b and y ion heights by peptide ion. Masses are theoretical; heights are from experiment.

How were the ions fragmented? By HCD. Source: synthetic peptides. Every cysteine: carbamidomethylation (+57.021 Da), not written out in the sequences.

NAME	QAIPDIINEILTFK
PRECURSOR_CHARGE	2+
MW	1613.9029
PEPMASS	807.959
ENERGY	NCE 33
mass,relative abundance,annotation
147.113,86,y(1)
200.103,1000,b(2)
294.181,100,y(2)
313.187,954,b(3)
395.229,160,y(3)
508.313,142,y(4)
621.397,142,y(5)
638.351,13,b(6)
651.869,200,y(11)²⁺
708.411,42,y(12)²⁺
750.440,70,y(6)
751.435,28,b(7)
864.483,217,y(7)
865.478,76,b(8)
977.567,203,y(8)
1090.651,149,y(9)
1205.678,109,y(10)
1302.730,934,y(11)
1415.814,59,y(12)

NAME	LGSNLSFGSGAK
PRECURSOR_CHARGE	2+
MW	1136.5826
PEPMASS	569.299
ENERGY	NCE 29
mass,relative abundance,annotation
147.113,681,y(1)
171.113,961,b(2)
258.145,274,b(3)
275.171,141,y(3)
327.166,329,y(7)²⁺
372.188,128,b(4)
419.225,179,y(5)
512.757,132,y(11)²⁺
566.293,446,y(6)
653.325,1000,y(7)
766.409,745,y(8)
880.452,308,y(9)
967.484,285,y(10)
1024.506,393,y(11)

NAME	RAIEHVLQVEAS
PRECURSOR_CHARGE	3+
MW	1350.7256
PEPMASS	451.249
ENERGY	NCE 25
mass,relative abundance,annotation
106.050,75,y(1)
177.087,169,y(2)
304.169,115,b(5)²⁺
306.130,3,y(3)
353.703,165,b(6)²⁺
410.245,159,b(7)²⁺
470.272,54,b(4)
474.275,1000,b(8)²⁺
523.809,357,b(9)²⁺
588.330,372,b(10)²⁺
607.331,107,b(5)
623.849,55,b(11)²⁺
706.399,95,b(6)
819.484,119,b(7)
947.542,33,b(8)
1046.611,4,b(9)

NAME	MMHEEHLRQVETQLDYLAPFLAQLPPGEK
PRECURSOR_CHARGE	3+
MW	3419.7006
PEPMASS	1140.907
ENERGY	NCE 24
mass,relative abundance,annotation
430.230,63,y(4)
527.282,836,y(5)
640.366,98,y(6)
710.827,71,b(11)²⁺
761.350,70,b(12)²⁺
825.380,87,b(13)²⁺
839.462,148,y(8)
881.922,180,b(14)²⁺
939.435,330,b(15)²⁺
952.546,72,y(9)
1020.967,343,b(16)²⁺
1077.509,571,b(17)²⁺
1113.028,1000,b(18)²⁺
1196.667,840,y(11)
1267.704,311,y(12)
1380.789,129,y(13)

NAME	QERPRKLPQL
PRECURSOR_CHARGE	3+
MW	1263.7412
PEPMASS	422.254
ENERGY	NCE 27
mass,relative abundance,annotation
132.102,234,y(1)
258.108,16,b(2)
334.185,12,b(5)²⁺
357.213,51,y(3)
398.233,55,b(6)²⁺
454.775,209,b(7)²⁺
503.301,157,b(8)²⁺
504.327,39,y(8)²⁺
567.331,1000,b(9)²⁺